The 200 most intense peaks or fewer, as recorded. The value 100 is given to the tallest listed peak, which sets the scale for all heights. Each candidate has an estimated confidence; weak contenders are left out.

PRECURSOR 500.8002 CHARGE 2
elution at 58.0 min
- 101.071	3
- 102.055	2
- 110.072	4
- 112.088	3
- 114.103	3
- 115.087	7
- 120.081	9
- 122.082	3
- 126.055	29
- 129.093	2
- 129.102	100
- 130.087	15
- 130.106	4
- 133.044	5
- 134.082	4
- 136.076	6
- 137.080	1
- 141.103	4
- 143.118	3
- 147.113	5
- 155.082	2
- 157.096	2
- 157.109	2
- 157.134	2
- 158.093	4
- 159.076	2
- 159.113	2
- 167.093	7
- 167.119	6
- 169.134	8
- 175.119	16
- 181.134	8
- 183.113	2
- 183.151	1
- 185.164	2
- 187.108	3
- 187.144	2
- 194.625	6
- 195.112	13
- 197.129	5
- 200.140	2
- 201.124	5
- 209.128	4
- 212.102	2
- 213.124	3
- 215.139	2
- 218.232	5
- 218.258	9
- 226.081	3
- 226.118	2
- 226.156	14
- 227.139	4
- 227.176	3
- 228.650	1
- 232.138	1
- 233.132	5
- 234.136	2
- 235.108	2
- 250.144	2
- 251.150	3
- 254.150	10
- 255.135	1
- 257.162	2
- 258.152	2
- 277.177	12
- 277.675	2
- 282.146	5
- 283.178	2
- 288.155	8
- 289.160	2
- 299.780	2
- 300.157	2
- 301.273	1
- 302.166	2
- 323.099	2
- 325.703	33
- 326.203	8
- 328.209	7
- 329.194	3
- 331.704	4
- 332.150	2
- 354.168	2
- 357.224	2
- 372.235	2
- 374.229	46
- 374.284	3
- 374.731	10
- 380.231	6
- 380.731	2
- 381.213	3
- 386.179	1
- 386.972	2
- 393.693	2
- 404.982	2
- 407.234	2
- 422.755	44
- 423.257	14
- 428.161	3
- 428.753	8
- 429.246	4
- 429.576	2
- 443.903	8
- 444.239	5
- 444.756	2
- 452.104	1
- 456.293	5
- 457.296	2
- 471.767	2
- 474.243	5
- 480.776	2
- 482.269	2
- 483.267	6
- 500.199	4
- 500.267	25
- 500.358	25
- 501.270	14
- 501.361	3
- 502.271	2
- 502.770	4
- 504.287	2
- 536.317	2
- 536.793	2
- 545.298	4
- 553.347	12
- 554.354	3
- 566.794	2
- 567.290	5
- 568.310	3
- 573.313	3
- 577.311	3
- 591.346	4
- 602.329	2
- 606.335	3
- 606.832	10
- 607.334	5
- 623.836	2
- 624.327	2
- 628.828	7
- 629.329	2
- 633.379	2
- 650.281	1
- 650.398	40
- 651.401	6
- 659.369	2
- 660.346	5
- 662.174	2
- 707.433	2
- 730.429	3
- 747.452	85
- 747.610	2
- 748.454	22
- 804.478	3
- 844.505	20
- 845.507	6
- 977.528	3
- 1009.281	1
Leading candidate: (cam)-VPPPPPIAR
Confidence: 0.80
Measured neutral mass: 999.586 Da
Marked peaks: 112.088 is immonium R-NH3; 129.102 is a(1)+; 130.106 is a(1)+ 13C; 157.096 is b(1)+; 157.109 is y(1)-H2O+; 158.093 is y(1)-NH3+; 167.119 is int PP-CO; 175.119 is y(1)+; 195.112 is int PP; 226.156 is a(2)+; 228.650 is y(4)++; 254.150 is b(2)+; 277.177 is y(5)++; 325.703 is y(6)++; 326.203 is y(6)++ 13C; 374.229 is y(7)++; 374.731 is y(7)++ 13C; 422.755 is y(8)++; 423.257 is y(8)++ 13C; 456.293 is y(4)+; 457.296 is y(4)+ 13C; 536.317 is y(5)-NH3+; 553.347 is y(5)+; 554.354 is y(5)+ 13C; 633.379 is y(6)-NH3+; 650.398 is y(6)+; 651.401 is y(6)+ 13C; 730.429 is y(7)-NH3+; 747.452 is y(7)+; 748.454 is y(7)+ 13C; 844.505 is y(8)+; 845.507 is y(8)+ 13C

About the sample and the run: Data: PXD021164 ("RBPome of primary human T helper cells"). The origin of the sample is Homo sapiens. The sample: material: CD4+ T helper cells (TH0 culture); treatment: UV crosslinking; extract: oligo-dT RNA interactome capture eluate, RNase treated. The proteins were cleaved with trypsin. Data were collected with HCD fragmentation on Q Exactive HF.